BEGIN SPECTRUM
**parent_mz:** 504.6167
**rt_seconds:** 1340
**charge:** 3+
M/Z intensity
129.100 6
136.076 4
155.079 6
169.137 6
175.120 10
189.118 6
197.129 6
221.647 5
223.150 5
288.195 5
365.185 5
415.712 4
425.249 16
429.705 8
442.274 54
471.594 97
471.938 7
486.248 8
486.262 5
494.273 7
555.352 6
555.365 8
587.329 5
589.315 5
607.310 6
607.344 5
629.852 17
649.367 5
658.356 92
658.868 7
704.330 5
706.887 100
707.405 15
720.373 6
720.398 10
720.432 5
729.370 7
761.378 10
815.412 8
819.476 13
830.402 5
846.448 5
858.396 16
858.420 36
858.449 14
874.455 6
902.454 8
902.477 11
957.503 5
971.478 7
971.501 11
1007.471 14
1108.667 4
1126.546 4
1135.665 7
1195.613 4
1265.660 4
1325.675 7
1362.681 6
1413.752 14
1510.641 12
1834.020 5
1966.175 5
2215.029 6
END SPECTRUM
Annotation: 175.120 is y1 +R; 442.274 is y4 +PGL; 555.365 is y5 +I; 902.477 is y8 +SME; 629.852 is y11^2 +SLR; 658.356 is y12^2 +G; 706.887 is y13^2 +P; 471.594 is y13^3; 197.129 is b2 +VP; 425.249 is y4-NH3; 649.367 is y12-H2O^2
Putative IDs:
#1 VPGSLRSMEIPGLR: almost certain, 99%
Modified residues: none | Monoisotopic mass: 1510.8290 Da | Explained intensity: 51% | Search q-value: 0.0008 | Species: Homo sapiens | Order taken from the database: S4-R6, S7-E9, P11-L13

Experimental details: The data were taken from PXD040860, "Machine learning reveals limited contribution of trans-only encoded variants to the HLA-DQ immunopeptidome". The sample was obtained from Homo sapiens. Sample conditions: run type: fraction series; strain: IHW09052; material: HLA-homozygous B lymphoblastoid cells; medium: RPMI with 15% fetal bovine serum and sodium pyruvate; extract: HLA-DQ-bound peptides (SPVL3 antibody affinity eluate); fraction: RP-HPLC fraction 22. These peptides were analyzed without prior protease digestion. Mass spectrometer used: TripleTOF 5600.